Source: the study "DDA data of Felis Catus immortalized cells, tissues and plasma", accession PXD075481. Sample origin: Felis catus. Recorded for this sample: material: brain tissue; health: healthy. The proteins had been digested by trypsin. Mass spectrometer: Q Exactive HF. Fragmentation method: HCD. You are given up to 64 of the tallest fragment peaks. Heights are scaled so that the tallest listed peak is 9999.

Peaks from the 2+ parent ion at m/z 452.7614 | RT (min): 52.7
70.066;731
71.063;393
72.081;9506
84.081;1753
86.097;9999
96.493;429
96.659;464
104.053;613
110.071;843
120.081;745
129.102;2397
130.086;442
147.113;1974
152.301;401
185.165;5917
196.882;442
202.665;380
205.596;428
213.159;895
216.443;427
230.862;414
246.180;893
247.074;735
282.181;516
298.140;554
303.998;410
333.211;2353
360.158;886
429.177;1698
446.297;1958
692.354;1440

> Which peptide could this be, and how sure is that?
VLMDISVK
Estimated confidence: 99%
Other contenders: none close

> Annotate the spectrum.
147.113	y(1)
246.180	y(2)
333.211	y(3)
446.297	y(4)
692.354	y(6)
213.159	b(2)
129.102	y(1)-H2O
130.086	y(1)-NH3
185.165	a(2)
247.074	internal MD
360.158	internal LMD
72.081	Imm-V
84.081	Imm-K-NH3
86.097	Imm-L/I
104.053	Imm-M